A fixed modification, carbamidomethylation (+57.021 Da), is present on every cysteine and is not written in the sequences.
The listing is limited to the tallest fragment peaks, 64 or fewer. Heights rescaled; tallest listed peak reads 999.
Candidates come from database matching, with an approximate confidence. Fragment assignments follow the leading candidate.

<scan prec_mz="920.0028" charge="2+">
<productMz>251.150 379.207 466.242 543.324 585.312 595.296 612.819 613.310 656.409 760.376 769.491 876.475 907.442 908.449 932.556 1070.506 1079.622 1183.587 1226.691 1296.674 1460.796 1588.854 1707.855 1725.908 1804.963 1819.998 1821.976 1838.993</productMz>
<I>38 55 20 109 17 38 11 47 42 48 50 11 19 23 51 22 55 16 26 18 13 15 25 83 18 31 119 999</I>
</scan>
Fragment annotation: 543.324 y5; 656.409 y6; 769.491 y7; 932.556 y8; 1079.622 y9; 1226.691 y10; 1460.796 y12; 1588.854 y13; 1725.908 y14; 251.150 b2; 379.207 b3; 466.242 b4; 613.310 b5; 760.376 b6; 907.442 b7; 1070.506 b8; 1183.587 b9; 1296.674 b10; 595.296 b5-H2O; 585.312 a5; 1838.993 parent
Peptide matches:
1. LHQSFFFYLLPALSR | confident, 99%
Molecular formula: C91H131N21O20 | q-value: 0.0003 | From protein: GPI-anchor transamidase component GPAA1 (Gpaa1, Q9WTK3) | Residues: 353-367 | Species: Mus musculus | Neutral mass: 1837.991 Da

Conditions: The sample was obtained from Mus musculus. Proteins were cut into peptides with trypsin. Recorded on timsTOF Pro. The peak lists were processed by MaxQuant, which moves fragments of known charge to their 1+ m/z.